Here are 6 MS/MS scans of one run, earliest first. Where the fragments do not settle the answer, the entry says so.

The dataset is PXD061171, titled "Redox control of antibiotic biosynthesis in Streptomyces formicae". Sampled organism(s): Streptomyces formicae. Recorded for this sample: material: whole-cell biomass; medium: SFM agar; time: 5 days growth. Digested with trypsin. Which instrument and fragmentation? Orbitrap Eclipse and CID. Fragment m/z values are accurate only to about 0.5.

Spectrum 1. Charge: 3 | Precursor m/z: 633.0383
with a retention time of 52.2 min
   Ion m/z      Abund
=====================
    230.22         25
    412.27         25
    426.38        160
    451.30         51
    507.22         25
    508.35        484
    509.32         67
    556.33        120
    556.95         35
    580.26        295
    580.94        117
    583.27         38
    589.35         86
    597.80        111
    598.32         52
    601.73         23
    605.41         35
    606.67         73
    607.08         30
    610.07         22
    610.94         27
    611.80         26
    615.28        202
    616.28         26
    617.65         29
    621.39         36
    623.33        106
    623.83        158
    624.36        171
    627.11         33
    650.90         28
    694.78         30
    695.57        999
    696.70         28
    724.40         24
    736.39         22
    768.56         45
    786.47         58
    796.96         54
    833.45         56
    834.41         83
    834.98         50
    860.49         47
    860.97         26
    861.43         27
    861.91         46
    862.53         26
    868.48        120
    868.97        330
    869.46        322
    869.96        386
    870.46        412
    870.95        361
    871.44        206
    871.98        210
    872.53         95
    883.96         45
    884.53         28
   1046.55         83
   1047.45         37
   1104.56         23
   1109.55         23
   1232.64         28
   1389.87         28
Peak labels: 451.30 -> y1 +K[TMTpro], 508.35 -> y2 +G, 623.33 -> y3 +N[Deamidated], 786.47 -> y4 +Y, 1046.55 -> y6 +PY, 768.56 -> y8++ +GK[TMTpro], 426.38 -> b3++ +[TMTpro]-GGK[TMTpro], 556.33 -> b5++ +PY, 1389.87 -> b7 +YN[Deamidated], 695.57 -> b7++, 605.41 -> y3-H2O, 834.41 -> b3-NH3, 509.32 -> y2 isotope, 1047.45 -> y6 isotope
ID: [TMTpro]-GGK[TMTpro]PYYN[Deamidated]GK[TMTpro]
Match probability: 99%
Modified residues: a TMTpro tag on the N-terminus, a TMTpro tag on K3, deamidation on N7 and a TMTpro tag on K9 | Monoisotopic mass: 1896.0927 Da | Intensity explained: 33% | Taxon: Streptomyces formicae | Neutral mass: 1896.093 Da | Order taken from the database: G2-K3, P4-Y5

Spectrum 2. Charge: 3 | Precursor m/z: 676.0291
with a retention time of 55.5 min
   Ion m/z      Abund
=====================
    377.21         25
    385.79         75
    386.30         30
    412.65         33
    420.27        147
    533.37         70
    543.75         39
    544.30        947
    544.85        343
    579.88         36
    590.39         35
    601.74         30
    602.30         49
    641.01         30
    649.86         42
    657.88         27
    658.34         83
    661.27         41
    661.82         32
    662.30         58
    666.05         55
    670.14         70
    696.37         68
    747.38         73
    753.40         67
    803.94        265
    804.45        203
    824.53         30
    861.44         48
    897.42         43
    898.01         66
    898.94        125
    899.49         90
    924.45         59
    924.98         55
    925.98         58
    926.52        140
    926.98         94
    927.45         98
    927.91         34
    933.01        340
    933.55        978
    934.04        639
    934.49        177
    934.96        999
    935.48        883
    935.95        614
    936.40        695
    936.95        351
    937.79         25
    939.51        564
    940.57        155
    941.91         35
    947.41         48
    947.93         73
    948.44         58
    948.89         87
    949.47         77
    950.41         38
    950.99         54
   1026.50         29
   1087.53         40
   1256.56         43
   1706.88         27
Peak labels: 385.79 -> y3++ +YK[TMTpro]R, 899.49 -> y4 +E, 1087.53 -> y6 +ST, 544.30 -> y6++, 601.74 -> y7++ +N[Deamidated], 666.05 -> y9++ +GA, 747.38 -> y10++ +Y, 803.94 -> y11++ +L, 420.27 -> b1 +[TMTpro]-D, 533.37 -> b2 +L, 696.37 -> b3 +Y, 753.40 -> b4 +G, 824.53 -> b5 +A, 939.51 -> b6 +N[Deamidated], 1026.50 -> b7 +S, 1256.56 -> b9 +TE, 926.52 -> b11++ +YK[TMTpro], 590.39 -> y2-NH3, 670.14 -> parent-H2O+++, 940.57 -> b6 isotope
ID: [TMTpro]-DLYGAN[Deamidated]STEYK[TMTpro]R
Match probability: 99%
Modified residues: a TMTpro tag on the N-terminus, deamidation on N6 and a TMTpro tag on K11 | Monoisotopic mass: 2025.0664 Da | Intensity explained: 27% | Taxon: Streptomyces formicae | Neutral mass: 2025.065 Da | Order taken from the database: Y10-K11

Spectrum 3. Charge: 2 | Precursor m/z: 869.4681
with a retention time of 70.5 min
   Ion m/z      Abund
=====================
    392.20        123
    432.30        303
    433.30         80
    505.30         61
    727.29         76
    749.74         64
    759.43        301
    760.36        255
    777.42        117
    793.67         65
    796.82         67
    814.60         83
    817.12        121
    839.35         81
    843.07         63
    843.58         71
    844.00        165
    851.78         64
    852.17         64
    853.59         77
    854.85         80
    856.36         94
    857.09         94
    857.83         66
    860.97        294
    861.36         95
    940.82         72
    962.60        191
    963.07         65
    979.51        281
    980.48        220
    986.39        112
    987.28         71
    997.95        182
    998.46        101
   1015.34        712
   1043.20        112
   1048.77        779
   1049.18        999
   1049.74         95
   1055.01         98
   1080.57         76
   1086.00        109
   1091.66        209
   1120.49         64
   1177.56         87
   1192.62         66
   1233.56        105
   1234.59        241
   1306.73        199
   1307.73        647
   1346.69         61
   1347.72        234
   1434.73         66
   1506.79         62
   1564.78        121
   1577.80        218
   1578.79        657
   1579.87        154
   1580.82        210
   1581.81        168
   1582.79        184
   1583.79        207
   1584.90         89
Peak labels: 432.30 -> y4, 759.43 -> y7 +VLD, 1233.56 -> y13, 1346.69 -> y14 +L, 392.20 -> b1 +[TMTpro]-S, 505.30 -> b2 +L, 777.42 -> b6, 979.51 -> b8 +SD, 1306.73 -> b11 +VLD, 856.36 -> y8-H2O, 433.30 -> y4 isotope, 980.48 -> b8 isotope
ID: [TMTpro]-SLGGSASDVLDSAVR
Match probability: 60%
Neutral mass: 1736.922 Da

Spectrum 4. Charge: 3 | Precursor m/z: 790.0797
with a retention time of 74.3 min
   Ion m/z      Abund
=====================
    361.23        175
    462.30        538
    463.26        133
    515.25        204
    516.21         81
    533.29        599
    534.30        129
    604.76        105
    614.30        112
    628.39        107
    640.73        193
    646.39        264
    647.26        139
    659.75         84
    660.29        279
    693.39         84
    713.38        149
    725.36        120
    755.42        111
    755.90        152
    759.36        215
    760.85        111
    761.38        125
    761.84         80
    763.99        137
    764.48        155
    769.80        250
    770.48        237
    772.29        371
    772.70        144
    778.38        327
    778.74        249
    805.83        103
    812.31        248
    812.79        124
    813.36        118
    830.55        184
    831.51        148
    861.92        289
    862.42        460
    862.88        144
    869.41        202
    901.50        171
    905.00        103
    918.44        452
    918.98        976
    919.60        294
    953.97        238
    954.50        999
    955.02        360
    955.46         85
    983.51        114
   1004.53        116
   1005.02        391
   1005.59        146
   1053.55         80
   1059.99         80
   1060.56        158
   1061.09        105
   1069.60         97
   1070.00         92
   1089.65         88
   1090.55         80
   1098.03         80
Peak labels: 361.23 -> y3 +EGR, 462.30 -> y4 +T, 533.29 -> y5 +A, 646.39 -> y6 +L, 759.36 -> y7 +L, 830.55 -> y8 +A, 901.50 -> y9 +A, 1089.65 -> y11 +ST, 693.39 -> y15++, 515.25 -> b4, 614.30 -> b5 +V, 713.38 -> b6 +V, 869.41 -> b8 +VG, 983.51 -> b10 +GG, 604.76 -> b13++ +PAG, 862.42 -> b19++, 918.98 -> b20++ +L, 954.50 -> b21++ +A, 1005.02 -> b22++ +T, 628.39 -> y6-H2O, 463.26 -> y4 isotope, 516.21 -> b4 isotope, 534.30 -> y5 isotope, 647.26 -> y6 isotope
ID: HYDVVVVGGGPAGASTAALLATEGR
Match probability: 99%
Modified residues: none | Monoisotopic mass: 2367.2183 Da | Intensity explained: 49% | Taxon: Streptomyces formicae | Neutral mass: 2367.217 Da | Order taken from the database: H1-V4, V7-G8, P11-G13, S15-T16, E23-R25

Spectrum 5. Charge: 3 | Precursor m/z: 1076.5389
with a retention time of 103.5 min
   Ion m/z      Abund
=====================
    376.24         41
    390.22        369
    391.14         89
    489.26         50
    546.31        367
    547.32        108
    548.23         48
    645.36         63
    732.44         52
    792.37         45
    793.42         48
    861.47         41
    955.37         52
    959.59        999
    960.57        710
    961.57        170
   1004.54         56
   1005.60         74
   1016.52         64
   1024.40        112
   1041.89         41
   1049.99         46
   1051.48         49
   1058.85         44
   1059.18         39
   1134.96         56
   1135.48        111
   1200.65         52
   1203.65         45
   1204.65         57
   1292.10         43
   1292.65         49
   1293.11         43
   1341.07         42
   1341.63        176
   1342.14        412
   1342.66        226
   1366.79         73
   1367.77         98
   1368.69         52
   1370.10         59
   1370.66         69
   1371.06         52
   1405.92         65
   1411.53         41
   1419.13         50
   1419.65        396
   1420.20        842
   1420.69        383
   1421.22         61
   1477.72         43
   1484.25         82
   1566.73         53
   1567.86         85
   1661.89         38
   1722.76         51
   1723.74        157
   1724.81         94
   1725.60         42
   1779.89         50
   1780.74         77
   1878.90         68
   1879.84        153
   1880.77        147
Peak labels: 390.22 -> y4, 489.26 -> y5 +V, 546.31 -> y6 +G, 645.36 -> y7 +V, 792.37 -> y8 +F, 376.24 -> b1 +[TMTpro]-A, 732.44 -> b5, 959.59 -> b8 +AGV, 1203.65 -> b10 +PF, 1366.79 -> b11 +Y, 1566.73 -> b13 +SI, 1419.65 -> b25++, 1051.48 -> y10-NH3, 1367.77 -> y27-H2O++, 1779.89 -> b16-H2O, 1135.48 -> b20-H2O++, 1341.63 -> y26++ or b23++, 391.14 -> y4 isotope, 547.32 -> y6 isotope, 960.57 -> b8 isotope
ID: [TMTpro]-AVAGEAGVPFYSISGSDFVEM[Oxidation]FVGVGASR at M+1
Match probability: 90%
Modified residues: a TMTpro tag on the N-terminus and oxidation on M21 | Monoisotopic mass: 3225.5977 Da | Intensity explained: 47% | Taxon: Streptomyces formicae | Neutral mass: 3226.595 Da (M+1 peak) | Order taken from the database: V2-E5, A6-V8, P9-F10, S12-I13, S14-M21, G26-R29

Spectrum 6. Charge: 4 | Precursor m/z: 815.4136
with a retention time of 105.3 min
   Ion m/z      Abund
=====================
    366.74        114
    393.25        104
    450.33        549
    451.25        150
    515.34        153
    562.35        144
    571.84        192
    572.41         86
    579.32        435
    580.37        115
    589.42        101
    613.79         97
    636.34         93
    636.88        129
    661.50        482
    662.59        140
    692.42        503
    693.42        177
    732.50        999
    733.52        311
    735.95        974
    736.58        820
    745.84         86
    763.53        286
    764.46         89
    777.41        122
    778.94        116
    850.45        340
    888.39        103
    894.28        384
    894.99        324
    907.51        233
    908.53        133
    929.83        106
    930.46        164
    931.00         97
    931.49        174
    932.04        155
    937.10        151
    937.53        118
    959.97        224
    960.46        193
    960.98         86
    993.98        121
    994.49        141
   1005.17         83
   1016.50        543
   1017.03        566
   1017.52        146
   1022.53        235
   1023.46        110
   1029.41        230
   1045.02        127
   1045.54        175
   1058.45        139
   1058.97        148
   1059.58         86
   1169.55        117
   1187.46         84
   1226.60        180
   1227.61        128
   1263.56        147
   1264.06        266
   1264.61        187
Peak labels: 393.25 -> y3 +FAR, 450.33 -> y4 +G, 579.32 -> y5 +E, 692.42 -> y6 +I, 850.45 -> y8 +SA, 907.51 -> y9 +G, 1022.53 -> y10 +D, 1169.55 -> y11 +F, 1226.60 -> y12 +G, 613.79 -> y12++, 894.28 -> y17++, 993.98 -> y19++ +QA, 1058.45 -> y20++ +E, 1263.56 -> y24++, 562.35 -> b3 +[TMTpro]-SVA, 661.50 -> b4 +V, 732.50 -> b5 +A, 735.95 -> b12++, 931.49 -> b15++ +FDE, 959.97 -> b16++ +G, 1017.03 -> b17++ +I, 1045.54 -> b18++ +G, 763.53 -> y7 or y15++, 451.25 -> y4 isotope, 580.37 -> y5 isotope, 662.59 -> b4 isotope, 693.42 -> y6 isotope, 733.52 -> b5 isotope, 908.53 -> y9 isotope, 1023.46 -> y10 isotope, 1227.61 -> y12 isotope
ID: [TMTpro]-SVAVAPAELEQAFDEGIGFDGSAIEGFAR at M+1
Match probability: 99%
Modified residues: a TMTpro tag on the N-terminus | Monoisotopic mass: 3256.6213 Da | Intensity explained: 61% | Taxon: Streptomyces formicae | Neutral mass: 3257.625 Da (M+1 peak) | Order taken from the database: S1-A3, P6-L9, Q11-A12, F13-E15, S22-A23, F27-R29